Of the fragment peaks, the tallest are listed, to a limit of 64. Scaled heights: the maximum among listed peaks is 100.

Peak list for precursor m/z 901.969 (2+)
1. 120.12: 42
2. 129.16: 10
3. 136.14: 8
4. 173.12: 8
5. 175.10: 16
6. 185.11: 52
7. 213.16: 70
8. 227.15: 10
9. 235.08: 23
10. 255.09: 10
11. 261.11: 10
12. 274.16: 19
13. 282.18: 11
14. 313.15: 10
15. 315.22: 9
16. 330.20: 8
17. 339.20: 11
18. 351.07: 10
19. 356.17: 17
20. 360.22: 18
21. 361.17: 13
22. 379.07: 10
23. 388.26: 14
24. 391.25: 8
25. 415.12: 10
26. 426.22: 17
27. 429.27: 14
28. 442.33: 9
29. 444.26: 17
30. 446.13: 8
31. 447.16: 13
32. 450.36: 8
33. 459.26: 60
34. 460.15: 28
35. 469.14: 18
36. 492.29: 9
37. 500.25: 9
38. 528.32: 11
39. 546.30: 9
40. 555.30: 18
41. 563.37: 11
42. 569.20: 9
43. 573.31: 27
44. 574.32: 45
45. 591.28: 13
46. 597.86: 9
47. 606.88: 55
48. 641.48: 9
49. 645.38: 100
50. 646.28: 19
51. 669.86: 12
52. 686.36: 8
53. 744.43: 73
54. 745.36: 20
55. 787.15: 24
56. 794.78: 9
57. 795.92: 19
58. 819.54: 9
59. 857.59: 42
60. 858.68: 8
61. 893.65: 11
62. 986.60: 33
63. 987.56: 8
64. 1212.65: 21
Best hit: VLFSGSPEELVADANVR (0.99)
Monoisotopic mass: 1801.9210 Da
Explained intensity: 64%
Bond coverage: 13 of 16
Protein match: LPS export ABC transporter ATP-binding protein (lptB, A0ABU5LUR8)
Location: 236-252
Ions assigned:
ion	m/z
Imm-F	120.12
y1	175.10
a2	185.11
b2	213.16
y2	274.16
b3	360.22
y3	388.26
b4-H2O	429.27
b4	447.16
y4	459.26
a6	563.37
b6-H2O	573.31
y5	574.32
b6	591.28
y11^2	606.88
y6	645.38
y6 13C	646.28
y7	744.43
y7 13C	745.36
y15^2	795.92
y8	857.59
y8 13C	858.68
y9	986.60
y9 13C	987.56
y11	1212.65

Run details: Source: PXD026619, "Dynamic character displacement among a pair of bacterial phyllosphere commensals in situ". Species listed for the study: Rhizobium sp. Leaf68 and Sphingomonas sp. Leaf257. Proteolysis: trypsin. Instrument: Orbitrap Fusion; fragmentation: HCD. Fragments were measured at unit resolution, so match them within 0.5 m/z.